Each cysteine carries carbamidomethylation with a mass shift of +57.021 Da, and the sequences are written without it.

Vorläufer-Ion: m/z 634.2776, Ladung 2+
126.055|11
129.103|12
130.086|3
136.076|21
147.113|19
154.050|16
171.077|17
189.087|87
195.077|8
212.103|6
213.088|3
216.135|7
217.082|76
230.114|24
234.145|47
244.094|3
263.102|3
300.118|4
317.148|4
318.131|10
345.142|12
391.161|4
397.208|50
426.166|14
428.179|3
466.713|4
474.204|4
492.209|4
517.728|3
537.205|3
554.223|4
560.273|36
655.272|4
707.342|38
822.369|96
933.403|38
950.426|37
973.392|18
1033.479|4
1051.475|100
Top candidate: SETQDFYYSK - 0.99
Mods: none; Elemental formula: C57H78N12O21; Theoretical neutral mass: 1266.5404 Da; Matched intensity: 90%; Bonds covered: 8 of 9; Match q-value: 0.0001; From protein: Protein suppressor of sable isoform X1 (LOC113498579, A0A7E5W1C9); Protein positions: 63-72; Species: Trichoplusia ni; Measured neutral mass: 1266.541 Da
Peak identities: {"147.113": "y1", "234.145": "y2", "397.208": "y3", "560.273": "y4", "707.342": "y5", "822.369": "y6", "950.426": "y7", "1051.475": "y8", "217.082": "b2", "318.131": "b3", "129.103": "y1-H2O", "130.086": "y1-NH3", "216.135": "y2-H2O", "933.403": "y7-NH3", "466.713": "y7-H2O²⁺", "517.728": "y8-NH3²⁺", "300.118": "b3-H2O", "428.179": "b4-H2O", "189.087": "a2", "212.103": "internal TQ-H2O", "230.114": "internal TQ", "244.094": "internal QD", "263.102": "internal DF", "345.142": "internal TQD", "391.161": "internal QDF", "426.166": "internal DFY", "474.204": "internal FYY", "492.209": "internal TQDF", "554.223": "internal QDFY", "136.076": "immonium Y"}

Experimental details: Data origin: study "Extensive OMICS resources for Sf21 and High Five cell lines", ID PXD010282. Species listed for the study: Spodoptera frugiperda and Trichoplusia ni. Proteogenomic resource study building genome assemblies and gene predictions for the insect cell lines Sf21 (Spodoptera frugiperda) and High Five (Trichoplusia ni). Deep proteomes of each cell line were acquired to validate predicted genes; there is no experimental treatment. Conditions of this sample: strain: High Five; material: cells; extract: tryptic peptides, high pH reversed-phase prefractionated; method: MaxQuant Andromeda peak list, HCD FTMS. The protease used was trypsin. Note that fragments of known charge are reported as if singly charged.